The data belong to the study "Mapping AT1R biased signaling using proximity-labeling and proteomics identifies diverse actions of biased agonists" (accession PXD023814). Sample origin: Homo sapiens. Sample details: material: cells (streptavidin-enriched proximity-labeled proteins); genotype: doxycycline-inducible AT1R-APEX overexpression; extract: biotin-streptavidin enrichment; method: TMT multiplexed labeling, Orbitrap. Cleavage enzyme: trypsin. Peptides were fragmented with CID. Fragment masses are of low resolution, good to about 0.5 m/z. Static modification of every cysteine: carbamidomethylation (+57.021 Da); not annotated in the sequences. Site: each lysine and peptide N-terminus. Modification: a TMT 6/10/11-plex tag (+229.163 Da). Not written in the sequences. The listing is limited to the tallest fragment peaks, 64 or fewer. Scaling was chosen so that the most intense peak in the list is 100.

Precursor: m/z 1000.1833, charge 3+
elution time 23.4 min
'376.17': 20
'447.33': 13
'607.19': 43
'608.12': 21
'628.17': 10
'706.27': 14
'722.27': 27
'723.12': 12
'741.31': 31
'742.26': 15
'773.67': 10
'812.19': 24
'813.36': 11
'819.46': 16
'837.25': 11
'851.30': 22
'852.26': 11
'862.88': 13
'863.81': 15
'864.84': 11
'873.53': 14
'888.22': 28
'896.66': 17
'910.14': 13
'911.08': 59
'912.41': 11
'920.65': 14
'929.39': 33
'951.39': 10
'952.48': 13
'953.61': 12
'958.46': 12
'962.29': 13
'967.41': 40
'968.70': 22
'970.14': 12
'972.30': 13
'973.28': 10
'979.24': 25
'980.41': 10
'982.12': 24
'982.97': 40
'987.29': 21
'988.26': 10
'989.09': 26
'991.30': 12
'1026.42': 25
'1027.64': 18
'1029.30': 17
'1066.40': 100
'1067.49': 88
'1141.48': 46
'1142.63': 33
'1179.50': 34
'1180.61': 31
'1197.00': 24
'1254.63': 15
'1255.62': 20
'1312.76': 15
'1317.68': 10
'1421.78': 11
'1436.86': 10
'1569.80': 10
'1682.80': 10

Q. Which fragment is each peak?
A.
  376.17 y1+
  447.33 y2+
  607.19 y3+
  722.27 y4+
  851.30 y5+
  979.24 y6+
  1066.40 y7+
  1179.50 y8+
  929.39 y14++
  987.29 y15++
  628.17 b5+
  741.31 b6+
  1026.42 b9+
  1141.48 b10+
  1254.63 b11+
  1682.80 b15+
  967.41 b17++
  1197.00 b21++
  962.29 y6-NH3+
  863.81 y13-H2O++
  608.12 y3+ isotope
  723.12 y4+ isotope
  742.26 b6+ isotope
  852.26 y5+ isotope
  980.41 y6+ isotope
  1142.63 b10+ isotope
  1180.61 y8+ isotope

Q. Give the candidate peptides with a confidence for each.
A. GNLGGIAVDDISINNHISQEDCAK
Probability: 99%
Not ruled out: none in contention

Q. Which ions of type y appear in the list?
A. y1, y2, y3, y4, y5, y6, y7, y8, y14 and y15.

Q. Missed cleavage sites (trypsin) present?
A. None were missed.